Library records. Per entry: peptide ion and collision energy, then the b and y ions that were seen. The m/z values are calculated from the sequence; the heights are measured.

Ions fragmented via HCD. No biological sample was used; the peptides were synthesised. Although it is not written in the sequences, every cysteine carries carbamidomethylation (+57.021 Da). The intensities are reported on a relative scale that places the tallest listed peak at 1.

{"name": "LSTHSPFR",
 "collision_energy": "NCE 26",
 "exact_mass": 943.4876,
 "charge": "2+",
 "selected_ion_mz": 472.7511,
 "mz": [175.119,201.123,322.169,372.693,416.209,419.240,439.230,506.272,526.262,643.331,744.379,770.383,831.411],
 "intensity": [0.11,0.13,0.68,0.77,0.97,0.39,0.14,1.00,0.11,0.45,0.35,0.04,0.24],
 "ion": ["y1","b2","y5 2+","y6 2+","y7 2+","y3","b4","y4","b5","y5","y6","b7","y7"]}

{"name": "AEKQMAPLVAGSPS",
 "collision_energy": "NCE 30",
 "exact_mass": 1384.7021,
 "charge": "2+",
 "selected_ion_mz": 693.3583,
 "mz": [201.087,203.103,290.135,347.156,378.689,418.193,435.231,457.241,484.765,517.262,520.284,548.795,588.281,659.318,727.398,798.436,869.455,968.523,1039.560,1096.582,1183.614],
 "intensity": [0.02,1.00,0.07,0.01,0.02,0.05,0.02,0.03,0.04,0.01,0.02,0.01,0.04,0.11,0.07,0.01,0.05,0.08,0.04,0.02,0.11],
 "ion": ["b2","y2","y3","y4","b7 2+","y5","b8 2+","b4","b9 2+","y6","b10 2+","b11 2+","b5","b6","y8","y9","b8","b9","b10","b11","b12"]}

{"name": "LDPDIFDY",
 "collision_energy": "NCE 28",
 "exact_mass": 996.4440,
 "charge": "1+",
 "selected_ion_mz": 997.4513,
 "mz": [182.081,297.108,326.171,441.198,444.177,554.282,701.350,816.377,884.367],
 "intensity": [0.09,0.22,0.04,0.06,0.39,0.32,1.00,0.50,0.03],
 "ion": ["y1","y2","b3","b4","y3","b5","b6","b7","y7"]}

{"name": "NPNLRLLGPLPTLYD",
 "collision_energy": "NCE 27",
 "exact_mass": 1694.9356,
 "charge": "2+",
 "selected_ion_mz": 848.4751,
 "mz": [212.103,297.108,410.192,439.230,488.290,544.832,593.359,595.331,608.293,643.883,700.425,708.415,781.956,791.454,818.429,821.499,875.451,878.521,975.573,988.535,1088.657,1257.720,1286.758,1370.804,1399.842],
 "intensity": [0.05,0.21,0.06,0.05,0.05,0.20,0.06,0.07,0.65,0.37,0.17,0.08,0.09,0.05,0.07,0.42,0.18,0.18,0.03,0.02,1.00,0.07,0.11,0.04,0.13],
 "ion": ["b2","y2","y3","b4","b9 2+","b10 2+","b11 2+","b5","y5","b12 2+","b13 2+","b6","b14 2+","y14 2+","y7","b7","y8","b8","b9","y9","b10","y11","b12","y12","b13"]}

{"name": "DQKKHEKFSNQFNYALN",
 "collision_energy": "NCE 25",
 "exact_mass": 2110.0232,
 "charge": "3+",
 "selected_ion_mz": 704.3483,
 "mz": [133.061,244.093,246.145,317.182,480.245,500.283,685.844,759.378,816.400,897.932,933.450,989.992],
 "intensity": [0.52,0.03,0.26,0.03,0.01,0.01,0.04,0.05,0.16,0.28,1.00,0.57],
 "ion": ["y1","b2","y2","y3","y4","b4","b11 2+","b12 2+","b13 2+","b14 2+","b15 2+","b16 2+"]}

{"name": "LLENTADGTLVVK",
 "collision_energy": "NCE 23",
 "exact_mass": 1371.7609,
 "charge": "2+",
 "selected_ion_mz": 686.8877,
 "mz": [147.113,227.175,246.181,345.250,356.218,452.261,458.334,470.261,509.282,559.381,571.309,573.804,616.403,630.346,642.346,731.430,757.373,802.467,903.515,915.442,1017.557,1028.526,1127.594,1146.600,1226.663,1259.684],
 "intensity": [0.24,1.00,0.34,0.14,0.37,0.02,0.08,0.17,0.03,0.04,0.25,0.55,0.31,0.30,0.13,0.57,0.10,0.78,0.36,0.03,0.68,0.04,0.10,1.00,0.09,0.05],
 "ion": ["y1","b2","y2","y3","b3","y9 2+","y4","b4","y10 2+","y5","b5","y11 2+","y6","y12 2+","b6","y7","b7","y8","y9","b9","y10","b10","b11","y11","b12","y12"]}

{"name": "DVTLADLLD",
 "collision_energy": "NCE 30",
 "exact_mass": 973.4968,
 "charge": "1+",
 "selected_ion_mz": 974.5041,
 "mz": [215.103,247.129,316.150,429.234,500.271,615.298,728.383],
 "intensity": [0.24,0.17,1.00,0.53,0.30,0.75,0.24],
 "ion": ["b2","y2","b3","b4","b5","b6","b7"]}

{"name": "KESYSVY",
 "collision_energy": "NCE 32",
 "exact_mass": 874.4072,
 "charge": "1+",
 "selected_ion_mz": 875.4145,
 "mz": [182.081,258.145,281.150,345.177,368.182,508.240,595.272,694.341],
 "intensity": [0.09,0.54,0.17,0.53,0.06,0.50,0.46,1.00],
 "ion": ["y1","b2","y2","b3","y3","b4","b5","b6"]}

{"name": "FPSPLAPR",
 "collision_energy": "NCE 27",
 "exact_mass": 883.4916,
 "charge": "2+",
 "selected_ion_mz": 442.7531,
 "mz": [175.119,245.128,272.172,277.176,320.692,332.160,343.209,369.219,456.293,553.346,640.378,737.430],
 "intensity": [0.02,0.28,0.06,0.70,0.16,0.18,0.14,0.64,0.15,1.00,0.95,0.23],
 "ion": ["y1","b2","y2","y5 2+","y6 2+","b3","y3","y7 2+","y4","y5","y6","y7"]}

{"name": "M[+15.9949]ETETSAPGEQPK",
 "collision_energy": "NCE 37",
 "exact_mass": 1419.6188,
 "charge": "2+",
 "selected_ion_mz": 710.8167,
 "mz": [147.113,244.166,277.085,328.174,372.224,378.133,501.267,507.176,558.288,655.341,726.378,813.410,914.458,1043.500,1144.548,1273.591],
 "intensity": [0.04,0.32,0.46,0.03,0.07,0.15,0.03,0.03,0.06,1.00,0.18,0.18,0.20,0.10,0.11,0.01],
 "ion": ["y1","y2","b2","y6 2+","y3","b3","y4","b4","y5","y6","y7","y8","y9","y10","y11","y12"]}